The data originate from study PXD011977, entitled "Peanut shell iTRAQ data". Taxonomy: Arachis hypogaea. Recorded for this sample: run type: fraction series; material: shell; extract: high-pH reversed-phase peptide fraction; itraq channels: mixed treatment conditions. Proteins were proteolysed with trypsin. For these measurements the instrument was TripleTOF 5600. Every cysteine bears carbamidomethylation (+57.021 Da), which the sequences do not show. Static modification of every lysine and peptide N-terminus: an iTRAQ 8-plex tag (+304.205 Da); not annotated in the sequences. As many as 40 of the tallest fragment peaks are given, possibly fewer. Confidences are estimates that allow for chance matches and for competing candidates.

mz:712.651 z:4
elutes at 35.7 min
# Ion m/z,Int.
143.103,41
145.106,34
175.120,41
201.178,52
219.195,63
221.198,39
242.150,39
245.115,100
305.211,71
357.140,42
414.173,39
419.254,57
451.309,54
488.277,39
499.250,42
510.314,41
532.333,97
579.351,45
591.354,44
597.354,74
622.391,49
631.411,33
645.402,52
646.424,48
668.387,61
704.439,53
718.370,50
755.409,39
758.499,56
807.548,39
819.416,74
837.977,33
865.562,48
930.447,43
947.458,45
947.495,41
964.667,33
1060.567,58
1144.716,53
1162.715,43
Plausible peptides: {"KAGVPTVPGSDGLLQTTEEAIR": "fairly confident, 90%"}
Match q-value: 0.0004 | Measured neutral mass: 2846.575 Da | Order taken from the database: K1-G3, V4-V7, P8-G12, T17-E18, E19-I21
Labelled peaks:
- 175.120: y1
- 305.211: whole tag
- 357.140: internal PGSD
- 488.277: y4
- 622.391: b7-18^2+
- 631.411: b7^2+
- 718.370: y6
- 819.416: y7
- 837.977: b12^2+
- 865.562: b3
- 930.447: y8-17
- 947.495: y8
- 1060.567: y9
- 1144.716: b6-18